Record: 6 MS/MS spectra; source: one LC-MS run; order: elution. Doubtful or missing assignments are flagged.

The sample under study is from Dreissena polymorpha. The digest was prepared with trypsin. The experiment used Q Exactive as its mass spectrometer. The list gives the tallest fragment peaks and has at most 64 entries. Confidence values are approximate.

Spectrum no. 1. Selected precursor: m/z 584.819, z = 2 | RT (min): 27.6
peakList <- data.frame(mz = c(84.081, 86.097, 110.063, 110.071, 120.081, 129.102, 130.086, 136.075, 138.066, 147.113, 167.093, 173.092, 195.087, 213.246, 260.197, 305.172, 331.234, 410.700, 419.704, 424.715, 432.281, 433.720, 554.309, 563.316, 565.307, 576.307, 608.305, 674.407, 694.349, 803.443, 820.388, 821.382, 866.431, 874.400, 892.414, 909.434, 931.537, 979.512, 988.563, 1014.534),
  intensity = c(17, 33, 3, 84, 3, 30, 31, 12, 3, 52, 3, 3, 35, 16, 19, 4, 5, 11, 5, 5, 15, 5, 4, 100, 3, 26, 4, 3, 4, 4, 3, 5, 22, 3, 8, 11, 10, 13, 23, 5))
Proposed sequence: HGK(carb)EIETAIK
Est. probability: 0.60
Other candidates: (carb)-HGKEIETAIK (0.30)
Positional isomers that this scan does not fully resolve.
Labelled peaks for the first candidate:
m/z 110.07: immonium H
m/z 147.11: y1
m/z 195.09: b2
m/z 86.10: immonium L/I
m/z 130.09: y1-NH3
m/z 129.10: y1-H2O
m/z 576.31: precursor-NH3(2+)
m/z 260.20: y2
m/z 84.08: immonium K-NH3
m/z 432.28: y4
m/z 410.70: b7-H2O(2+)
m/z 909.43: b8
m/z 892.41: b8-NH3
m/z 331.23: y3
m/z 1014.53: y9-NH3
m/z 821.38: b7-NH3
m/z 419.70: b7(2+)
m/z 803.44: y7
m/z 608.31: b5
m/z 173.09: internal TA
m/z 820.39: b7-H2O
m/z 674.41: y6
m/z 167.09: a2

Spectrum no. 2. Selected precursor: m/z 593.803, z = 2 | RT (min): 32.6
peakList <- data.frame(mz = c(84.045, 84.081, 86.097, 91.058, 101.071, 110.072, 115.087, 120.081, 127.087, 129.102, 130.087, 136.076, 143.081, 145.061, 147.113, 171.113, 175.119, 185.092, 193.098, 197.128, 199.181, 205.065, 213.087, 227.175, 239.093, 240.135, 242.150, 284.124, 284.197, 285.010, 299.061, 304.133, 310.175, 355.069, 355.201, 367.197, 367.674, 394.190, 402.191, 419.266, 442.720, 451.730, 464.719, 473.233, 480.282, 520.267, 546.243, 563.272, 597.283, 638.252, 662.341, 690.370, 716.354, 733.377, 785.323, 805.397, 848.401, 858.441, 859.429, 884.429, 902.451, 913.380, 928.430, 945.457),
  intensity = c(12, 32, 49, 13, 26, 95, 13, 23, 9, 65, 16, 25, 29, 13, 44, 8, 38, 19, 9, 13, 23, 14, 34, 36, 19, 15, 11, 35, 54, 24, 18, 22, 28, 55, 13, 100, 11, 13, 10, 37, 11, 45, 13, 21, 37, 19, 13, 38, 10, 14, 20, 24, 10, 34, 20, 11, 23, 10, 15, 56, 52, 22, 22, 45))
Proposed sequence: AAVPDAVGK(carb)C(cam)R
Est. probability: 0.90
Other candidates: -
Labelled peaks:
m/z 945.46: y8
m/z 563.27: y4
m/z 175.12: y1
m/z 284.12: internal PDA
m/z 733.38: y6
m/z 143.08: b2
m/z 848.40: y7
m/z 928.43: y8-NH3
m/z 473.23: y8(2+)
m/z 662.34: y5
m/z 464.72: y8-NH3(2+)
m/z 546.24: y4-NH3
m/z 115.09: a2
m/z 242.15: b3
m/z 716.35: y6-NH3

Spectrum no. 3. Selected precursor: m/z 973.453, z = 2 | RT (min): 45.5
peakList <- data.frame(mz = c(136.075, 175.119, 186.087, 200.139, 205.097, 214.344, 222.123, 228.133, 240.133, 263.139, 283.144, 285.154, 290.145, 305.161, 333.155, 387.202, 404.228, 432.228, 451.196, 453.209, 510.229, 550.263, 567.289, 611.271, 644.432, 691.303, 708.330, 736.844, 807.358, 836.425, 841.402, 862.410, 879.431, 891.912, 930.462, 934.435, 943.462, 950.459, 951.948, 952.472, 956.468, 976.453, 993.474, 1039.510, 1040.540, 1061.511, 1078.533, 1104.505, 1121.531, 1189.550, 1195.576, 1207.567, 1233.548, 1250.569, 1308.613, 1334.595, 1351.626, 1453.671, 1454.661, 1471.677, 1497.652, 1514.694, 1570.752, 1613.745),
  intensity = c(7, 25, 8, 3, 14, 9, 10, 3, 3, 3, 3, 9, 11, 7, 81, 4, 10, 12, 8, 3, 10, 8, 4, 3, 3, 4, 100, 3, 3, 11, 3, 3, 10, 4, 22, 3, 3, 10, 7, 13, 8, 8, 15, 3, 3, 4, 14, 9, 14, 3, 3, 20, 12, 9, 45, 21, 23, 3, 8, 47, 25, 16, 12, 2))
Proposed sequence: FGQVYTEQNK(carb)PTGYDR
Est. probability: 0.90
Other candidates: -
Labelled peaks:
m/z 708.33: y6
m/z 333.16: b3
m/z 1497.65: y12-NH3
m/z 175.12: y1
m/z 1351.63: y11
m/z 1334.60: y11-NH3
m/z 1514.69: y12
m/z 993.47: y8
m/z 205.10: b2
m/z 1121.53: y9
m/z 1233.55: y10-NH3
m/z 432.23: b4
m/z 290.15: y2
m/z 404.23: a4
m/z 510.23: y4
m/z 879.43: y7
m/z 285.15: internal GQV
m/z 1104.51: y9-NH3
m/z 1250.57: y10
m/z 976.45: y8-NH3
m/z 186.09: internal GQ
m/z 305.16: a3
m/z 136.08: immonium Y
m/z 691.30: y6-NH3
m/z 453.21: y3
m/z 862.41: y7-NH3
m/z 611.27: y5
m/z 200.14: internal QV-CO
m/z 263.14: internal VY
m/z 807.36: b7-H2O
m/z 228.13: internal QV
m/z 1613.75: y13

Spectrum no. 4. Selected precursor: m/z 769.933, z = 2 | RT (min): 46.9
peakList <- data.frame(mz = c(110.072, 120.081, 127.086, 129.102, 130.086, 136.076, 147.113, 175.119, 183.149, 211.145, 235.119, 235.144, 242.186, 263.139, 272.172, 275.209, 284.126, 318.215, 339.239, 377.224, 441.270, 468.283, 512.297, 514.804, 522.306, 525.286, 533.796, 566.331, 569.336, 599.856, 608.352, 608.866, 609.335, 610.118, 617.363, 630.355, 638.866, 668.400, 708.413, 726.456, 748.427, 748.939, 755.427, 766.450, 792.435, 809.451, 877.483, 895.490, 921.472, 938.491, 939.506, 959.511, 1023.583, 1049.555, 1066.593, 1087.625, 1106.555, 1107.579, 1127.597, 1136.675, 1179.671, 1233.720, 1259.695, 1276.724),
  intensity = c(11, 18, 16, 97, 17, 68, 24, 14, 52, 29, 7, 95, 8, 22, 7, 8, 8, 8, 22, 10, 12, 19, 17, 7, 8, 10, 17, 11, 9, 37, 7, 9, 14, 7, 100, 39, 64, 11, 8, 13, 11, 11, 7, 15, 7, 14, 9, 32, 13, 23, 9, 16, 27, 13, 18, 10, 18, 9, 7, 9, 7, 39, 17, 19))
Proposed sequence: YVPLKETVSGFK(carb)K
Est. probability: 0.60
Other candidates: YVPLK(carb)ETVSGFKK (0.10); something else (0.30)
Positional isomers that this scan does not fully resolve.
Labelled peaks for the first candidate:
m/z 129.10: y1-H2O
m/z 235.14: a2
m/z 136.08: immonium Y
m/z 638.87: y11(2+)
m/z 183.15: internal PL-CO
m/z 630.36: y11-NH3(2+)
m/z 211.15: internal PL
m/z 147.11: y1
m/z 938.49: y8
m/z 263.14: b2
m/z 339.24: internal PLK
m/z 1276.72: y11
m/z 468.28: internal PLKE
m/z 120.08: immonium F
m/z 1066.59: y9
m/z 533.80: y9(2+)
m/z 130.09: y1-NH3
m/z 1259.70: y11-NH3
m/z 609.34: y5
m/z 809.45: y7
m/z 921.47: y8-NH3
m/z 1049.56: y9-NH3
m/z 668.40: internal PLKETV
m/z 525.29: y9-NH3(2+)
m/z 318.22: y2
m/z 242.19: internal LK
m/z 522.31: y4
m/z 1179.67: y10

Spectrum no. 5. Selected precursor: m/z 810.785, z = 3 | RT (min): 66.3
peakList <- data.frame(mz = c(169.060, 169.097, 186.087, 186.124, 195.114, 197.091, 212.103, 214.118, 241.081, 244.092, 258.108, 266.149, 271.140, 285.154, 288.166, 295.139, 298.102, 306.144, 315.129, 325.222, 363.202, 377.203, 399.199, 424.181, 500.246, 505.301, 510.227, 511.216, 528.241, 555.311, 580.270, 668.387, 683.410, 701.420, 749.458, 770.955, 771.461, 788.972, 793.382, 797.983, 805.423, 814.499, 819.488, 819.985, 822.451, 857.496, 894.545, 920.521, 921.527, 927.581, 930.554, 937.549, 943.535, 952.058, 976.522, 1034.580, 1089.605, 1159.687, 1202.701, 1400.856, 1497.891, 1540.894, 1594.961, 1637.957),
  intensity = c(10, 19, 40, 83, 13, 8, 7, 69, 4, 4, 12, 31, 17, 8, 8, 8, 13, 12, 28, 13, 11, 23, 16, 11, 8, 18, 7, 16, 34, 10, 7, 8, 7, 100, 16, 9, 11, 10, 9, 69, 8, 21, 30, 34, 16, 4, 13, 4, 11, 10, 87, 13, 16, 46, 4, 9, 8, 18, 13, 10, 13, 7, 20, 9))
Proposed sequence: NVGQEPPAPPPTFK(carb)LIPVKTEK
Est. probability: 0.45
Other candidates: something else (0.55)
Labelled peaks:
m/z 701.42: y6
m/z 186.12: a2
m/z 214.12: b2
m/z 952.06: y17(2+)
m/z 186.09: internal GQ
m/z 528.24: b5
m/z 819.99: y14(2+) 13C
m/z 266.15: internal PPA
m/z 819.49: y14(2+)
m/z 315.13: internal GQE
m/z 377.20: y3
m/z 814.50: y7
m/z 169.10: internal PA
m/z 505.30: y4
m/z 271.14: b3
m/z 399.20: b4
m/z 943.54: y17-NH3(2+)
m/z 511.22: b5-NH3
m/z 325.22: internal PVK
m/z 195.11: internal PP
m/z 258.11: internal QE
m/z 363.20: internal PPAP
m/z 771.46: y13(2+) 13C
m/z 927.58: y8
m/z 555.31: internal PVKTE
m/z 770.96: y13(2+)
m/z 793.38: b8
m/z 1637.96: y14
m/z 285.15: internal VGQ
m/z 500.25: a5
m/z 197.09: b2-NH3
m/z 1540.89: y13
m/z 683.41: y6-H2O
m/z 510.23: b5-H2O

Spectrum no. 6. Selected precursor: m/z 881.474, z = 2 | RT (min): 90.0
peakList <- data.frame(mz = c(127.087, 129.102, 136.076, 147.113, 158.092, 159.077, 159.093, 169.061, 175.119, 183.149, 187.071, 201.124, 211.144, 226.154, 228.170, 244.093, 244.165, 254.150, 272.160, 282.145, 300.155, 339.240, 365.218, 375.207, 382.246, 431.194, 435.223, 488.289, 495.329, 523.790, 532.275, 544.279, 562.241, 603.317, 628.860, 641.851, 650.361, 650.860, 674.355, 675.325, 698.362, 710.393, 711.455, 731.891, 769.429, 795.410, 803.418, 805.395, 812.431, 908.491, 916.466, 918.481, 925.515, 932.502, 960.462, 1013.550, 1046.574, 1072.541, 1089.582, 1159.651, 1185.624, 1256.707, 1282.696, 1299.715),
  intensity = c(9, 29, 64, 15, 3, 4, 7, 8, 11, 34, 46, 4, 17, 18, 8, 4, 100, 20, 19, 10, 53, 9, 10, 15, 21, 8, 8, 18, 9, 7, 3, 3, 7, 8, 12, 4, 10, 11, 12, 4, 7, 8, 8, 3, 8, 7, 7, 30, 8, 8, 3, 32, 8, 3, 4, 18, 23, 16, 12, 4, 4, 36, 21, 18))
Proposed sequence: not identified